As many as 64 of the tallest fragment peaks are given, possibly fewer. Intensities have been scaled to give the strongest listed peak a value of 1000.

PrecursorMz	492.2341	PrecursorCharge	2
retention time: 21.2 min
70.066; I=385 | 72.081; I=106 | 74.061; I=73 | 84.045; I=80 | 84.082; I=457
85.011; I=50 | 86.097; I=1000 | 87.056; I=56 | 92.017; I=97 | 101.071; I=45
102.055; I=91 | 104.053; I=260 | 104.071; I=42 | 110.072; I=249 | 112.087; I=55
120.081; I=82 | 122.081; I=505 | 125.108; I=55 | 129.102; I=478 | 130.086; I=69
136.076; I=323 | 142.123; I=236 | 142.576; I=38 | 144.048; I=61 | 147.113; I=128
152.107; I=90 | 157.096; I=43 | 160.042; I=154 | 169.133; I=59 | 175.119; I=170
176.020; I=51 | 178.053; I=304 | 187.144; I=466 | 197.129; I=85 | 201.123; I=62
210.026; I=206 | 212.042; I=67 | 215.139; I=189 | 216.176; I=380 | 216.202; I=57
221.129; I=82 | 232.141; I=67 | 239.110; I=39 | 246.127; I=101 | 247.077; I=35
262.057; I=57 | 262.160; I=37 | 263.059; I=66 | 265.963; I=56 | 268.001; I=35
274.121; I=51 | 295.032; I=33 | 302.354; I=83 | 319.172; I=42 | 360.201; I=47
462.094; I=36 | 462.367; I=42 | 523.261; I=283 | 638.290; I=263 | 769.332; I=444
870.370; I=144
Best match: LTMDYQGR
Assignment confidence: secure, 99%
Runners-up: none
Mods: none
Elemental formula: C41H66N12O14S
Calculated mass: 982.4542 Da
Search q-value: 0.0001
Protein: Heterogeneous nuclear ribonucleoprotein H3 (HNRNPH3, P31942)
Residues: 48-55
Stretches of unproven order: none
Peak labels:
immonium T: 74.061
immonium Q-NH3: 84.045
immonium L/I: 86.097
immonium Q: 101.071
immonium M: 104.053
immonium R-NH3: 112.087
immonium Y: 136.076
y1: 175.119
a2: 187.144
b2-H2O: 197.129
b2: 215.139
y2: 232.141
y3: 360.201
y4: 523.261
y5: 638.290
y6: 769.332
y7: 870.370

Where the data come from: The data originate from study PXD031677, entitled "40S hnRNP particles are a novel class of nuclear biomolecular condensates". Sample source (organism): Homo sapiens. Enzyme: trypsin.